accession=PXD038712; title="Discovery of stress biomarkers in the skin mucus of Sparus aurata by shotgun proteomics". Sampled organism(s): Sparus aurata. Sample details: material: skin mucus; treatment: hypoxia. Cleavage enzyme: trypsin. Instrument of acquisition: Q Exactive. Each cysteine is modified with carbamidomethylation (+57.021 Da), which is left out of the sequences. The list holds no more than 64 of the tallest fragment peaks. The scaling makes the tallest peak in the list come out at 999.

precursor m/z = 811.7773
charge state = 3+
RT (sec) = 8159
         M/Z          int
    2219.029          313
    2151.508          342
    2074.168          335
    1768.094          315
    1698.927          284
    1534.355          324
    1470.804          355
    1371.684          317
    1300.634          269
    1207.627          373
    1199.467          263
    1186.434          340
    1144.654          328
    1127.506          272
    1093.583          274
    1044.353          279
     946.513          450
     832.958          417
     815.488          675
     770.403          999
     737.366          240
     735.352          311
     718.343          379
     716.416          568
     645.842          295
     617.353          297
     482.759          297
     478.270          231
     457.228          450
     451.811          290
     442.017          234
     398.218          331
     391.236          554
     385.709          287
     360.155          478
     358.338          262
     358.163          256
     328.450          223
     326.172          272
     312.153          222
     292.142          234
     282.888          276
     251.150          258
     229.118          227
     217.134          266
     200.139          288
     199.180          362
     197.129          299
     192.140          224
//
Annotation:
617.35  y_5
716.42  y_6
815.49  y_7
1144.65  y_10
770.40  b_7
197.13  b_2-H2O
326.17  b_3-NH3
946.51  b_9-H2O
358.16  internal VEE
391.24  internal PPPV
457.23  internal VVEE
Rank 1: ITQLENAPPPVEESIVVEEVLK (prob. 60%); else something unlisted (prob. 40%)
Observed mass: 2432.310 Da